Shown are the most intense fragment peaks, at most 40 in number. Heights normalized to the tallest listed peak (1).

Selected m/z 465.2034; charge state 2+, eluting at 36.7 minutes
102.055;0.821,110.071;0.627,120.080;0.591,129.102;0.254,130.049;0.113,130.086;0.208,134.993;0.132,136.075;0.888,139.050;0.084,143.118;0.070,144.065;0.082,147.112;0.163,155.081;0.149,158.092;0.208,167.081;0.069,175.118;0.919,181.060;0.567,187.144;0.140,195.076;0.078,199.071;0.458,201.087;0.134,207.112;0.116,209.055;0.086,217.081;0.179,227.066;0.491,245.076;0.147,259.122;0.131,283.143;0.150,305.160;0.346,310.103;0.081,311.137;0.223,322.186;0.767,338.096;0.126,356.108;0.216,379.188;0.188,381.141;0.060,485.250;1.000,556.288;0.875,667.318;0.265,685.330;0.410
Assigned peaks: y1+ +R (175.118) | y2+ +F (322.186) | y3+ +Y (485.250) | y4+ +A (556.288) | y5+ +E (685.330) | b2+ +ED (245.076) | y1-NH3+ (158.092) | y2-NH3+ (305.160) | y5-H2O+ (667.318) | b2-H2O+ (227.066) | b3-H2O+ (356.108) | a1+ (102.055) | a2+ (217.081) | int EA (201.087) | int YF-CO (283.143) | int YF (311.137) | imm. F (120.080) | imm. Y (136.075)
First choice: EDEAYFR [near certain]
Mods: none; Theoretical neutral mass: 928.3927 Da; Intensity explained: 68%; Cleavages seen: 5 of 6; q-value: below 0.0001; Stretches of unproven order: E1-D2

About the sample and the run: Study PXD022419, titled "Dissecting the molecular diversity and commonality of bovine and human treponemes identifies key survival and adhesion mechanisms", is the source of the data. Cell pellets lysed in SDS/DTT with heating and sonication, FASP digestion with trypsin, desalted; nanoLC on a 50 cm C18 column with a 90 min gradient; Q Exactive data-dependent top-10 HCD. Experimental condition: material: cell pellet. Proteins were digested with trypsin. Source instrument: Q Exactive.